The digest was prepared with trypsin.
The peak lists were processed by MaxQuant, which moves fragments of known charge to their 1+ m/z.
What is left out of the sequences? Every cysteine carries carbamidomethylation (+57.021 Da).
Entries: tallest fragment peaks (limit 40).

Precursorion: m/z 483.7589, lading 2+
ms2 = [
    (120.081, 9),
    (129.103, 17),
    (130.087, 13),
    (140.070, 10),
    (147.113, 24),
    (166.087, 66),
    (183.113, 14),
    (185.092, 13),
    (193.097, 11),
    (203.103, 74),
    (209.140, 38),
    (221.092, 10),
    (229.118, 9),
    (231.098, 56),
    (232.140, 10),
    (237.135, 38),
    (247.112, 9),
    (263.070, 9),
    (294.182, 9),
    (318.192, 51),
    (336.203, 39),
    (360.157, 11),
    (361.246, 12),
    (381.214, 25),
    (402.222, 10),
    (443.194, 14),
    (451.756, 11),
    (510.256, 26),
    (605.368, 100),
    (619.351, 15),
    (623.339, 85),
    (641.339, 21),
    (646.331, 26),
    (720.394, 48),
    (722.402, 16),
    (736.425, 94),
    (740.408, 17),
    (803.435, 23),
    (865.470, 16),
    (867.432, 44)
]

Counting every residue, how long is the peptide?
Number of residues: 8.

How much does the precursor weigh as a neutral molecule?
The expression (m/z − 1.00728) × 2 evaluates to 965.503 Da.

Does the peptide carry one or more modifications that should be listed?
Modifications to report: none.

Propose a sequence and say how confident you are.
TEILESFK
P(correct): 99%

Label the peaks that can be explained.
147.113 (y1 +K), 294.182 (y2 +F), 381.214 (y3 +S), 510.256 (y4 +E), 623.339 (y5 +L), 736.425 (y6 +I), 865.470 (y7 +E), 231.098 (b2 +TE), 129.103 (y1-H2O), 130.087 (y1-NH3), 203.103 (a2), 120.081 (Imm-F)

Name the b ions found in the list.
b2.

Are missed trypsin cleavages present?
None.

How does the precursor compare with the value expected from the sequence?
Against the calculated m/z of 483.7608, the error is -3.8 ppm.